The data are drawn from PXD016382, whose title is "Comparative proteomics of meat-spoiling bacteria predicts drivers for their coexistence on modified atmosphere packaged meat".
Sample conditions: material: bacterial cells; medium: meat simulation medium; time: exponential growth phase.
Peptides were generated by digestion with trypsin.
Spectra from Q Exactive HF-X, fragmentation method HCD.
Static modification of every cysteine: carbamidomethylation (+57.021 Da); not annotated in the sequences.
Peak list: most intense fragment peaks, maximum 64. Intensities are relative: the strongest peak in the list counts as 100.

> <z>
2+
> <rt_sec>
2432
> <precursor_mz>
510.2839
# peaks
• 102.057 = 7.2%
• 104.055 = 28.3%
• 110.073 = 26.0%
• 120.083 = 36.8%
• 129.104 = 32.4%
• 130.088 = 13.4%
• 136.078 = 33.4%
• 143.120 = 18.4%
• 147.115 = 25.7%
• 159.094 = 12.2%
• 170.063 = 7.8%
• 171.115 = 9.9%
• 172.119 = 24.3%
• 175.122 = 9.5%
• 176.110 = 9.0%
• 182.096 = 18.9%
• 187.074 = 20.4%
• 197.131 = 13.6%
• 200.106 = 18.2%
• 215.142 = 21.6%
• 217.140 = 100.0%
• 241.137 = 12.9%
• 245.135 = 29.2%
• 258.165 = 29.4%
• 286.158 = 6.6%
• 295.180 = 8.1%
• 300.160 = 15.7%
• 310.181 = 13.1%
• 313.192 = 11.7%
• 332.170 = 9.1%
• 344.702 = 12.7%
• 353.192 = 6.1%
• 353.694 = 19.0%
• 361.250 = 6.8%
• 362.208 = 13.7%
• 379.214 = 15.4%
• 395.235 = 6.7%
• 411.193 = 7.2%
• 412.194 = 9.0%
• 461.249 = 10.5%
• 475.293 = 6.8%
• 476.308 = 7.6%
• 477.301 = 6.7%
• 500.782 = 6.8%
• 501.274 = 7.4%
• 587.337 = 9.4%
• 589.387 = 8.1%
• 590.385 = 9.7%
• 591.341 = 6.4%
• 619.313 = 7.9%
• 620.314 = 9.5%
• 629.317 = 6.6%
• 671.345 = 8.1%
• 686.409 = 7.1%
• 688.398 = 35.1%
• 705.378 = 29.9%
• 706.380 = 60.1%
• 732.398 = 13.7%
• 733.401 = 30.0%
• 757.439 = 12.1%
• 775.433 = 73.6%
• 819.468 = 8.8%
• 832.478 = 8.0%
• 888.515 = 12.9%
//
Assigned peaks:
y(1)+	147.12
y(3)+	361.25
y(5)+	591.34
y(6)+	688.40
y(6)++	344.70
y(7)+	775.43
y(8)+	888.52
b(2)+	245.14
b(3)+	332.17
y(1)-H2O+	129.10
y(1)-NH3+	130.09
y(7)-H2O++	379.21
a(2)+	217.14
parent-H2O++	501.27
E immonium	102.06
M immonium	104.06
Proposed peptide: MLSPTETLK
Confidence: confident, 99%
Monoisotopic mass: 1018.5369 Da
Intensity explained: 37%
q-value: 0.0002
Residues whose order the peaks leave open: T5-E6, T7-L8